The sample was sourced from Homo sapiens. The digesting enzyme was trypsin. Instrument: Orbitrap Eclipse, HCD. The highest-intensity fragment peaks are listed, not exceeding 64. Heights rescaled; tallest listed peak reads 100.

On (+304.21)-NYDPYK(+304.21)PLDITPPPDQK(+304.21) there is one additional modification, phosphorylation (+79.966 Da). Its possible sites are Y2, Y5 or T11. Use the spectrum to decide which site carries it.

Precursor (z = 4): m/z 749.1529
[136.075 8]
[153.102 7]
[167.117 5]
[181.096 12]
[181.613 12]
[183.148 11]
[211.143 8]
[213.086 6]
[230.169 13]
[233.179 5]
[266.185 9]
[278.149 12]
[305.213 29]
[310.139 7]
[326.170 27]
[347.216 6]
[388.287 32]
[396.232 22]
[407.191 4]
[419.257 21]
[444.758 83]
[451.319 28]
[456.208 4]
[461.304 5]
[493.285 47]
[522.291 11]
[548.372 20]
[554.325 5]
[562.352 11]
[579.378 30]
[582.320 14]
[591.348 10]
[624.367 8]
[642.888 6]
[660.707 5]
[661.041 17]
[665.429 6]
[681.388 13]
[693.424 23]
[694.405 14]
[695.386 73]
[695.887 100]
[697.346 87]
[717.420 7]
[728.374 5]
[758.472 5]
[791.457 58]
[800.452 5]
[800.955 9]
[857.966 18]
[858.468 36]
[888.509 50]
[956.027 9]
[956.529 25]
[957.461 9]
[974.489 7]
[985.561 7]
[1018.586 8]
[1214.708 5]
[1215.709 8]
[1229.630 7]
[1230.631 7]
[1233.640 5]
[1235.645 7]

A modification at T11 accounts for b6²⁺ at 695.386, b9²⁺ at 857.966 and b5 at 957.461, whereas one at Y5 does not. It is T11, and not Y2, that fits b6²⁺ at 695.386, b3 at 697.346 and b9²⁺ at 857.966. T11 bears the modification, and the peptide is (+304.21)-NYDPYK(+304.21)PLDIT(+79.97)PPPDQK(+304.21).

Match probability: 0.99
Explained peaks:
- imm Y, 136.075
- internal PL-CO, 183.148
- internal PL, 211.143
- internal DP, 213.086
- cleaved tag, 305.213
- internal PPD, 310.139
- internal PLD, 326.170
- y4²⁺, 396.232
- internal PPPD, 407.191
- b1, 419.257
- y5²⁺, 444.758
- y1, 451.319
- y6²⁺, 493.285
- a2, 554.325
- y2-NH3, 562.352
- y2, 579.378
- b2, 582.320
- y8-H3PO4²⁺, 591.348
- internal PYK(+304.21), 693.424
- y3, 694.405
- b6²⁺, 695.386
- b6²⁺ 13C, 695.887
- b3, 697.346
- internal K(+304.21)PLD, 758.472
- y4, 791.457
- b8²⁺, 800.452
- b8²⁺ 13C, 800.955
- b9²⁺, 857.966
- b9²⁺ 13C, 858.468
- y5, 888.509
- b11-H3PO4²⁺, 956.027
- b5, 957.461
- y6, 985.561
- internal PYK(+304.21)PLD, 1018.586